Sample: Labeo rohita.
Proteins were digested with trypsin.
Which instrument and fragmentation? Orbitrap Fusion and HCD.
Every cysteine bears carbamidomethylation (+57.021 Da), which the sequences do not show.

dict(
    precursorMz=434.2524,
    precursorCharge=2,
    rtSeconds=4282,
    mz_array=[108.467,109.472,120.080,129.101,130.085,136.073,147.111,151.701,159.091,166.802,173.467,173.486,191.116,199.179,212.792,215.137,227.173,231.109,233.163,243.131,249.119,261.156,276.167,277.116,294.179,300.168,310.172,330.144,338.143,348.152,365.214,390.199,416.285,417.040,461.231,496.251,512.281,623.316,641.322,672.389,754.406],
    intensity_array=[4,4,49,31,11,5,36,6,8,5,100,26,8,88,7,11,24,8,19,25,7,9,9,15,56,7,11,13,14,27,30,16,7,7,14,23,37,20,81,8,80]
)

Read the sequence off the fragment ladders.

The precursor m/z of 434.2524 at charge 2+ translates to a neutral mass of 866.490 Da.

y fragments, read from the C-terminus, starting with one water and one proton (19.018):
y1 147.111: +128.093 = K
y2 294.179: +147.068 = F
y3 365.214: +71.035 = A
y4 512.281: +147.067 = F
y5 641.322: +129.041 = E
y6 754.406: +113.084 = L/I
Going from the last y ion to the whole peptide (MH+): 113.09 = L/I

The assignment is ILEFAFK, and calculation gives its mass as 866.490 Da. The ladders do not distinguish L from I.

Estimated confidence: confident, 99%
Identified fragments:
- 147.111: y1
- 294.179: y2
- 365.214: y3
- 512.281: y4
- 641.322: y5
- 754.406: y6
- 227.173: b2
- 129.101: y1-H2O
- 130.085: y1-NH3
- 276.167: y2-H2O
- 623.316: y5-H2O
- 199.179: a2
- 215.137: internal LE-CO
- 243.131: internal LE
- 249.119: internal EF-CO
- 277.116: internal EF
- 330.144: internal EFA-H2O
- 348.152: internal EFA
- 390.199: internal LEF
- 461.231: internal LEFA
- 120.080: F immonium